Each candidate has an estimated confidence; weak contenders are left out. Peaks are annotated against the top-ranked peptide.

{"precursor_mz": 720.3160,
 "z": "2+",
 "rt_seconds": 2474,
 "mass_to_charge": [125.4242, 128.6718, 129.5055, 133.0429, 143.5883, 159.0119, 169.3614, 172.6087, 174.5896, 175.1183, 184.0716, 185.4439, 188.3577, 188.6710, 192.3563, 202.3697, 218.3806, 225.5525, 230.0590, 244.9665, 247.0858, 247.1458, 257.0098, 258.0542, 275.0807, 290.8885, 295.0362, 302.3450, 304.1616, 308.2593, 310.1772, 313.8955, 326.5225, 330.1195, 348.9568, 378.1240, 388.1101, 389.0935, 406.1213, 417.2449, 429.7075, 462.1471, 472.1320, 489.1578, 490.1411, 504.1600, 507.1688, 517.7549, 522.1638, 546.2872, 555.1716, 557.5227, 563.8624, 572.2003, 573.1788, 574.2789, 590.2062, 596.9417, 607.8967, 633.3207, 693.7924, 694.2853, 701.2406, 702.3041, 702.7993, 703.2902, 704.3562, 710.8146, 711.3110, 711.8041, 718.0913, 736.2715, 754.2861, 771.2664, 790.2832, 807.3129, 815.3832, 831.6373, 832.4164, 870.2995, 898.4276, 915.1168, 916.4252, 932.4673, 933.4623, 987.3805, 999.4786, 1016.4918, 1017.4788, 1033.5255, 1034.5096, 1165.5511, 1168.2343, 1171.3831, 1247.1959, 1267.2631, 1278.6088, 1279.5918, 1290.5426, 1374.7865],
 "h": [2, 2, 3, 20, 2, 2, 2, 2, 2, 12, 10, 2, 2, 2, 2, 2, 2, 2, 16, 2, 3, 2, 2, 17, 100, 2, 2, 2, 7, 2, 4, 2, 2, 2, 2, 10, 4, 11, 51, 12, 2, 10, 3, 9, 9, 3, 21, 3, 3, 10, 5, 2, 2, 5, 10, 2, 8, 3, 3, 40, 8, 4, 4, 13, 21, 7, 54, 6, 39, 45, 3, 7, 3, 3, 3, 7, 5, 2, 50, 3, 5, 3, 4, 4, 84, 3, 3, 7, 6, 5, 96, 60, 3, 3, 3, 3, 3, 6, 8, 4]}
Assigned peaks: 133.0429: a1; 175.1183: y1; 247.0858: a2; 258.0542: b2-NH3; 275.0807: b2; 304.1616: y2; 378.1240: a3; 388.1101: b3-H2O; 389.0935: b3-NH3; 406.1213: b3; 417.2449: y3; 489.1578: b4-H2O; 490.1411: b4-NH3; 507.1688: b4; 517.7549: y9++; 546.2872: y4; 574.2789: y10-H2O++; 590.2062: b5-H2O; 633.3207: y5; 704.3562: y6; 711.3110: parent-H2O++; 711.8041: parent-NH3++; 736.2715: b6; 790.2832: b7-NH3; 807.3129: b7; 815.3832: y7-NH3; 832.4164: y7; 933.4623: y8; 1016.4918: y9-H2O; 1017.4788: y9-NH3; 1034.5096: y9; 1165.5511: y10; 1279.5918: y11
Sequences that fit: {"C[Carbamidomethyl]NMTTQASELQ[Deamidated]R": "very strong"}
Modified residues: carbamidomethylation on C1 and deamidation on Q11 | Elemental formula: C55H94N18O23S2 | Calculated monoisotopic mass: 1438.6181 Da | Explained intensity: 75% | Bonds covered: 11 of 11 | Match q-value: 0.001 | Observed mass: 1438.617 Da

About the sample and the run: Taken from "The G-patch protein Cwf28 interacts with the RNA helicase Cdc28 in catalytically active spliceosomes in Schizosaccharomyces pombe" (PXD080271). Source organism: Schizosaccharomyces pombe. The study asks which proteins associate with the essential fission yeast G-patch protein Cwf28, to place it within the spliceosome. Native Cwf28-containing complexes were isolated by tandem affinity purification from a TAP-tagged strain and identified by LC-MS/MS. Two biological replicates were each measured in technical duplicate, with no control pulldown. Enzymatic digestion was performed using trypsin. Note that the data were acquired on LTQ Orbitrap Elite with HCD fragmentation.